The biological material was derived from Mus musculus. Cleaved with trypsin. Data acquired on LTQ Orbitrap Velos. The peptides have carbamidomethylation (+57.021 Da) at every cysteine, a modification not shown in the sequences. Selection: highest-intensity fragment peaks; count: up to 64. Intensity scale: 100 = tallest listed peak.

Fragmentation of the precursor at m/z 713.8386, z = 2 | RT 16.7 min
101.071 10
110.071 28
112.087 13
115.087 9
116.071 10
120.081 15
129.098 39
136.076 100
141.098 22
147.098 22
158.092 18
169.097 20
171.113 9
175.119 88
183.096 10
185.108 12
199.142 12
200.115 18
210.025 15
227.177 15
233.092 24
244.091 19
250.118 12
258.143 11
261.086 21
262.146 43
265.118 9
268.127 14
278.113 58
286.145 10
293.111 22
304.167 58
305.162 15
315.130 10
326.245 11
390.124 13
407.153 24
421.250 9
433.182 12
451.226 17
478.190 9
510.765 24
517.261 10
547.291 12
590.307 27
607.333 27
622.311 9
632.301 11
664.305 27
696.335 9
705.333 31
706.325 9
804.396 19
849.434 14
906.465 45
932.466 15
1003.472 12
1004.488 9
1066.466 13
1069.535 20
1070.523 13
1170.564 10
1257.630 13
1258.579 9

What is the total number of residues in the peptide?
Number of residues: 11.

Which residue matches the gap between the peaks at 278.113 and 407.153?
Difference 129.040, in line with glutamate (E) (residue mass 129.043).

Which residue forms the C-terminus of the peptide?
Arginine (R).

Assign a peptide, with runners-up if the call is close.
1. YNEAQVDFRER, very high

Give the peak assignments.
immonium Y = 136.076, y1 = 175.119, b2 = 278.113, y2 = 304.167, b6 = 705.333, y4-NH3 = 590.307, y4 = 607.333, b3 = 407.153, y8²⁺ = 510.765, b2-NH3 = 261.086, NE internal = 244.091, y6-NH3 = 804.396, y1-NH3 = 158.092, immonium F = 120.081, y7-NH3 = 932.466, b3-NH3 = 390.124, immonium R-NH3 = 112.087, a2 = 250.118, y10²⁺ = 632.301, immonium Q = 101.071, NEA internal = 315.130, b4 = 478.190

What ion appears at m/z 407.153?
m/z 407.153, ion b3, the first 3 residues (YNE), charge 1+.

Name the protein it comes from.
Syntaxin-3 (Stx3, Q64704), residues 134 to 144.